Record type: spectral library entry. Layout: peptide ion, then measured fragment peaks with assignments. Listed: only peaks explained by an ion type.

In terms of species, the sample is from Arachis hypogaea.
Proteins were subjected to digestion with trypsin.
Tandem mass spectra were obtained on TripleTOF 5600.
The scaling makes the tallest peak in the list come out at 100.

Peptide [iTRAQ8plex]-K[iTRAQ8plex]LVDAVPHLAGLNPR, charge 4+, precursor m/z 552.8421
110.072	46	immonium H
369.195	26	y3-NH3
490.304	27	b8(3+)
617.911	29	b6(2+)
627.362	100	y6
737.520	26	b1
740.446	49	y7
877.517	28	y8
1064.689	80	b4
1135.733	51	b5
Certainty: very strong, 99%

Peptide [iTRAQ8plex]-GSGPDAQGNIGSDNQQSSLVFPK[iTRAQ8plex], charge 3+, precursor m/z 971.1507
362.232	15	b1
431.253	7	b2-H2O
449.263	9	b2
451.319	38	y1
506.290	10	b3
548.367	100	y2
695.444	31	y3
718.366	35	b5
789.415	20	b6
794.515	6	y4
917.469	13	b7
969.537	6	y15(2+)
994.639	7	y6
1081.660	8	y7
1088.542	16	b9
1088.567	11	y18-H2O(2+)
1201.618	16	b10
1258.651	15	b11
1345.666	7	b12
1702.820	6	b15
Certainty: very strong, 99%